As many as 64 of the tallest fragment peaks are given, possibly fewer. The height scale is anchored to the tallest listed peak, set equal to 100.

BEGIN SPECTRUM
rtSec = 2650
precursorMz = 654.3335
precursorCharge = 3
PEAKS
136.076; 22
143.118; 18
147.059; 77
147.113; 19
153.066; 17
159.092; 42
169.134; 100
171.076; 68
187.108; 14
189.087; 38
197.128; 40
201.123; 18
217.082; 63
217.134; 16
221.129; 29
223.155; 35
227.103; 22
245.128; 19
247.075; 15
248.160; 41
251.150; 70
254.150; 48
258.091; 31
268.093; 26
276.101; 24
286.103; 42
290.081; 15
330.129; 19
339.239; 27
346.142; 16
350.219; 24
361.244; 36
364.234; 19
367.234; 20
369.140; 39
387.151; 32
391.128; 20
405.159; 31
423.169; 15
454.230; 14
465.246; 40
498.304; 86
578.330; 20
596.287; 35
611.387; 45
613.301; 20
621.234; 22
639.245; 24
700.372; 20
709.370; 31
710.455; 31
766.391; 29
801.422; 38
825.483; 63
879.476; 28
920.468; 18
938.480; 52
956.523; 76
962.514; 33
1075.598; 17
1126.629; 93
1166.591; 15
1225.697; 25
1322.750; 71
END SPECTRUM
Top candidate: TDC(+71.04)TFPVGLMDVIHITK (90%)
Modifications: propionamide on C3; Elemental formula: C87H141N21O26S2; Monoisotopic mass: 1959.9798 Da; Mass error: -0.6 ppm; Backbone bonds with an ion: 13 of 16; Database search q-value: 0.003; Source protein: 40S ribosomal protein S4 (PF3D7_1105400, Q8IIU8); Location: 78-94; Precursor neutral mass: 1959.979 Da
Interpreted peaks: 1126.629 [y_10]; 498.304 [y_4]; 956.523 [y_8]; 1322.750 [y_12]; 825.483 [y_7]; 217.082 [b_2]; 254.150 [internal-PVG]; 611.387 [y_5]; 248.160 [y_2]; 465.246 [internal-DVIH]; 189.087 [a_2]; 361.244 [y_3]; 405.159 [internal-C(+71.04)TF-H2O]; 710.455 [y_6]; 1225.697 [y_11]; 639.245 [b_5]; 350.219 [internal-VIH]; 621.234 [b_5-H2O]; 613.301 [internal-PVGLMD]; 391.128 [b_3]; 367.234 [internal-PVGL]; 364.234 [internal-IHI]; 147.113 [y_1]; 346.142 [internal-MDV]; 423.169 [internal-C(+71.04)TF]

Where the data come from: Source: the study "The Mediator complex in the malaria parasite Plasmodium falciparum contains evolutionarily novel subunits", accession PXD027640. The sample comes from Plasmodium falciparum 3D7. Sample conditions: strain: 3D7; genotype: PfMed31 HA-tagged; treatment: bait: PfMed31-HA. Cleavage enzyme: trypsin. Which instrument? Q Exactive.